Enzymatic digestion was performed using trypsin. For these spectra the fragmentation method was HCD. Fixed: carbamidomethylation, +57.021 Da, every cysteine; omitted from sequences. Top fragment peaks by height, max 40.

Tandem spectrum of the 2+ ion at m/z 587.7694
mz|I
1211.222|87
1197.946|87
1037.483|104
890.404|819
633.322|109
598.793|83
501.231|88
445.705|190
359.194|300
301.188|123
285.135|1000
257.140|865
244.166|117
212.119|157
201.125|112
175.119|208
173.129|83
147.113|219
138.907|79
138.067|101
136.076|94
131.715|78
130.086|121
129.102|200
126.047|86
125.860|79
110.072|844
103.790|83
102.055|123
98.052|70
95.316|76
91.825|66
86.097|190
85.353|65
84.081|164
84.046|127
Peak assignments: 147.113 y1 +K, 244.166 y2 +P, 301.188 y3 +G, 633.322 y7, 890.404 y9 +PC, 445.705 y9 2+, 1037.483 y10 +F, 285.135 b2 +HF, 129.102 y1-H2O, 130.086 y1-NH3, 257.140 a2, 84.081 imm(K-NH3), 110.072 imm(H)
Best hit: HFPCSASSGPK, probability 99%
Modified residues: only the fixed ones; Precursor error: +0.5 ppm; Share of listed intensity explained: 66%; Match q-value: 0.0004